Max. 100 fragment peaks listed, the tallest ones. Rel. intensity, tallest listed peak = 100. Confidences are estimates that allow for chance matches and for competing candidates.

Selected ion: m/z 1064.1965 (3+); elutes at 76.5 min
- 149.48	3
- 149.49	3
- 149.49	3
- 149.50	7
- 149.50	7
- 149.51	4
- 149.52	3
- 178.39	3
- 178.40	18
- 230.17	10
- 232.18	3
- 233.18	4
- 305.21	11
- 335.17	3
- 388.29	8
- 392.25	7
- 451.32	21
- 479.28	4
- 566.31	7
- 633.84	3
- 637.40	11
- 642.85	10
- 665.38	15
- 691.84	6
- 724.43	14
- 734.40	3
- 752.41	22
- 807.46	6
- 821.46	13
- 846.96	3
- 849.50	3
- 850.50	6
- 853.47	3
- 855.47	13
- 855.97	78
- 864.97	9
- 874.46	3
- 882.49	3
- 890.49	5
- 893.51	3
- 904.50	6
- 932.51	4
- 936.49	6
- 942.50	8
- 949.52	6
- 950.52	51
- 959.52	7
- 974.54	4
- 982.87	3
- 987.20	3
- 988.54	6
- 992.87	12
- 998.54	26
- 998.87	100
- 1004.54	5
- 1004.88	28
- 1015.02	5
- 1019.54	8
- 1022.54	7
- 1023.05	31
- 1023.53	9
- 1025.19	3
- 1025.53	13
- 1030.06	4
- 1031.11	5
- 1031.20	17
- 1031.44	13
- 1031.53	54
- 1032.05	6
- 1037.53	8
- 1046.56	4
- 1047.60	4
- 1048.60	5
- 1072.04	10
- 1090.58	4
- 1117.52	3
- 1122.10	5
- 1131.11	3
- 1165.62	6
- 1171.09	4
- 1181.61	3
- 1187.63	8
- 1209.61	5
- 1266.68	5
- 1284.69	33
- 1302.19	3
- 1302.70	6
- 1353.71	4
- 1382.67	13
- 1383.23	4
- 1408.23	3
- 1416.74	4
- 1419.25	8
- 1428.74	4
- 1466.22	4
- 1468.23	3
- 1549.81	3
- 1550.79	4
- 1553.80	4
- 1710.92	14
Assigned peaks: y(1) = 451.32, y(2) = 637.40, y(3) = 724.43, y(4) = 853.47, y(5) = 950.52, y(6) = 1117.52, y(9) = 1382.67, y(9)(2+) = 691.84, b(1) = 392.25, b(2) = 479.28, b(3) = 566.31, b(4) = 665.38, b(5) = 752.41, b(7) = 936.49, b(8) = 1023.53, b(9) = 1209.61, b(10)(2+) = 821.46, b(14)(2+) = 1037.53, y(5)-H2O = 932.51, y(6)-H3PO4 = 1019.54, y(7)-H3PO4 = 1090.58, y(8)-H3PO4 = 1187.63, y(9)-H3PO4 = 1284.69, y(9)-H3PO4(2+) = 642.85, y(11)-H3PO4(2+) = 942.50, y(15)-H3PO4(2+) = 1171.09, b(5)-H2O = 734.40, b(11)-H3PO4 = 1710.92, b(11)-H3PO4(2+) = 855.97, b(12)-H3PO4(2+) = 904.50, b(14)-H3PO4(2+) = 988.54, b(15)-H3PO4(2+) = 1072.04, a(9) = 1181.61, parent-H3PO4(3+) = 1031.53, whole tag = 305.21
First choice: [TMTpro]-SSSVSPSSWK[TMTpro]S[Phospho]PPAS[Phospho]PESWK[TMTpro]
Confidence: confident, 99%
Modifications: a TMTpro tag on the N-terminus, a TMTpro tag on K10, phosphorylation on S11, phosphorylation on S15 and a TMTpro tag on K20
Molecular formula: C118[13C]21H217N27[15N]6O47P2
Bond coverage: 16 of 19
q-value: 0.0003
Source protein: Chromosome alignment-maintaining phosphoprotein 1 (CHAMP1, Q96JM3)
Protein positions: 372-391
Precursor neutral mass: 3189.568 Da

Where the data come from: The material is from Homo sapiens. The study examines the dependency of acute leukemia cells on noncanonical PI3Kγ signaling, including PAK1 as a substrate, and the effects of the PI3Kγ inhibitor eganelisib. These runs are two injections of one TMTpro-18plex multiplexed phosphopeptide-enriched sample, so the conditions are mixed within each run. Cleavage enzyme: trypsin. Instrument: Orbitrap Fusion Lumos; fragmentation: HCD.